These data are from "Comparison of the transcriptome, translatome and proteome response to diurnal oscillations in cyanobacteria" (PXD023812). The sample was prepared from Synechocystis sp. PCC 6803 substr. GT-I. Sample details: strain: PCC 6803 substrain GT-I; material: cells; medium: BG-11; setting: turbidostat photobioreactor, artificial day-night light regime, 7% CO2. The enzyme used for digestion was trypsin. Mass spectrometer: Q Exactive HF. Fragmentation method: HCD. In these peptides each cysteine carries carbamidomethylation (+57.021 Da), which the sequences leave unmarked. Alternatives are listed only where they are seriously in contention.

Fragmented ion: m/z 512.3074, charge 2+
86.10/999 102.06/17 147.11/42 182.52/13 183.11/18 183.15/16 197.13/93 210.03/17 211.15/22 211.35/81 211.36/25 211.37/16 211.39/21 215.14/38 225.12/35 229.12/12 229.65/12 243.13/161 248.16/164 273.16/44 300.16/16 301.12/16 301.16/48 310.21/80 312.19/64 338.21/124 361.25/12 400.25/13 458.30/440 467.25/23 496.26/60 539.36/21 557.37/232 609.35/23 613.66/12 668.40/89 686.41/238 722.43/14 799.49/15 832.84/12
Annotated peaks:
147.11,y1
248.16,y2
361.25,y3
458.30,y4
229.65,y4^2+
557.37,y5
686.41,y6
799.49,y7
400.25,y7^2+
225.12,b2
338.21,b3
467.25,b4
539.36,y5-18
668.40,y6-18
197.13,a2
310.21,a3
183.15,PL-28 internal
211.15,PL internal
215.14,LT internal
229.12,EV internal
243.13,IE internal
312.19,PLT internal
86.10,Imm-L/I
102.06,Imm-E
Rank 1: [Gln->pyro-Glu]-QLIEVPLTK, confident
Modified residues: cyclisation to pyroglutamate on the N-terminus; Theoretical neutral mass: 1022.6012 Da; Mass error: -0.9 ppm; Matched intensity: 87%; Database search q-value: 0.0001; Taxon: Synechocystis sp.; Order not shown by the fragments: Q1-L2